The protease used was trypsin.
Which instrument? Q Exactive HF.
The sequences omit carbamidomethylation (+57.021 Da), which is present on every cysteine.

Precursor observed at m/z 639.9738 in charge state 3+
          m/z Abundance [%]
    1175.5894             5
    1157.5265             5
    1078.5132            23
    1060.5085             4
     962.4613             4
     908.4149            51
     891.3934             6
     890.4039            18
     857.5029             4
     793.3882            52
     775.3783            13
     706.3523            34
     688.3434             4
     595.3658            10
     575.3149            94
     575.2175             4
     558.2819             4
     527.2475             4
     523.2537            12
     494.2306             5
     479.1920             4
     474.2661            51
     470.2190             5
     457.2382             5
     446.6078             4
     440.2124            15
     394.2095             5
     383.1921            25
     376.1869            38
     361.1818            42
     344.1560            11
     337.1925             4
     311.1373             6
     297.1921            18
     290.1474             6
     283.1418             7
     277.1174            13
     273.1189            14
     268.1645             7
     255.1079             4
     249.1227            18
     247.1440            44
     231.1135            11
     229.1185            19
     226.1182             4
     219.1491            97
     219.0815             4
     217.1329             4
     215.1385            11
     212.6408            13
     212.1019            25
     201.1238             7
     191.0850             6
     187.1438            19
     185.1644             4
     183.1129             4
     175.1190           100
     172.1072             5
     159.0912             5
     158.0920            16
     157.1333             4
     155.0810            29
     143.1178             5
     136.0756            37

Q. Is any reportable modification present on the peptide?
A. No modification to report.

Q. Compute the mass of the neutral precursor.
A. 1916.900 Da, obtained as 3 × (m/z − 1.00728).

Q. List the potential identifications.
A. FVEFYGPGLDSMTLADR
Match confidence: very strong, 99%
Runners-up: none

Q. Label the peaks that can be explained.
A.
| m/z | ion |
|---|---|
| 175.1190 | y1 |
| 290.1474 | y2 |
| 361.1818 | y3 |
| 474.2661 | y4 |
| 575.3149 | y5 |
| 706.3523 | y6 |
| 793.3882 | y7 |
| 908.4149 | y8 |
| 1078.5132 | y10 |
| 1175.5894 | y11 |
| 247.1440 | b2 |
| 376.1869 | b3 |
| 523.2537 | b4 |
| 158.0920 | y1-NH3 |
| 273.1189 | y2-NH3 |
| 344.1560 | y3-NH3 |
| 457.2382 | y4-NH3 |
| 558.2819 | y5-NH3 |
| 688.3434 | y6-H2O |
| 775.3783 | y7-H2O |
| 890.4039 | y8-H2O |
| 891.3934 | y8-NH3 |
| 1060.5085 | y10-H2O |
| 219.1491 | a2 |
| 155.0810 | internal-GP |
| 187.1438 | internal-TL-CO |
| 191.0850 | internal-SM-CO |
| 201.1238 | internal-VE-CO |
| 212.1019 | internal-GPG |
| 215.1385 | internal-TL |
| 219.0815 | internal-SM |
| 229.1185 | internal-VE |
| 249.1227 | internal-EF-CO |
| 268.1645 | internal-PGL |
| 277.1174 | internal-EF |
| 283.1418 | internal-FY-CO |
| 311.1373 | internal-FY |
| 383.1921 | internal-PGLD |
| 136.0756 | immonium Y |

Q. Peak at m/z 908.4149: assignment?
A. Peak at m/z 908.4149, assigned y8: the last 8 residues (DSMTLADR), charge 1+.

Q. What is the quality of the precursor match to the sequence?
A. The theoretical value, m/z 639.9732, yields a relative error of +0.9 ppm.

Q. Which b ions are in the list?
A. b2, b3 and b4.